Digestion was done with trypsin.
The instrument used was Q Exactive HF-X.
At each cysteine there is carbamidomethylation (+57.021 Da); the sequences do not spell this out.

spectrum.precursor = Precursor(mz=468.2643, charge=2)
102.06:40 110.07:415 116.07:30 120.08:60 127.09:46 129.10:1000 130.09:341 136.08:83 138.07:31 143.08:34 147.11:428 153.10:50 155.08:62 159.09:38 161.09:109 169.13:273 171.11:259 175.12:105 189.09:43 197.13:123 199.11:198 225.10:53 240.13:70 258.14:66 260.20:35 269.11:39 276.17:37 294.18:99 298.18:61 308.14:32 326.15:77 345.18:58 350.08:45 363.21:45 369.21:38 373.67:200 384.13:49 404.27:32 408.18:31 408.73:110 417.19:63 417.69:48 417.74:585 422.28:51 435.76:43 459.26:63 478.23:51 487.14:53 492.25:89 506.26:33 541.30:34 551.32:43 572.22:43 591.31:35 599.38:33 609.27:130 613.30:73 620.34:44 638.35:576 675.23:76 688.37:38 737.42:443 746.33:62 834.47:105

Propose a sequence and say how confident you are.
#1 LSPSEKFK, fairly high

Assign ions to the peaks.
E immonium = 102.06, F immonium = 120.08, y1-H2O = 129.10, y1-NH3 = 130.09, y1 = 147.11, y2-H2O = 276.17, y2 = 294.18, b3 = 298.18, int SEK = 345.18, y3-H2O = 404.27, y3 = 422.28, p-H2O++ = 459.26, int SEKF = 492.25, y4 = 551.32, y5-H2O = 620.34, y5 = 638.35

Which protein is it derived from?
Obscurin (OBSCN, Q5VST9, Homo sapiens), residues 2508 to 2515.

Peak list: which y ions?
y1, y2, y3, y4 and y5.

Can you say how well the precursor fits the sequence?
Using the theoretical m/z of 468.2635, one obtains an error of +1.8 ppm.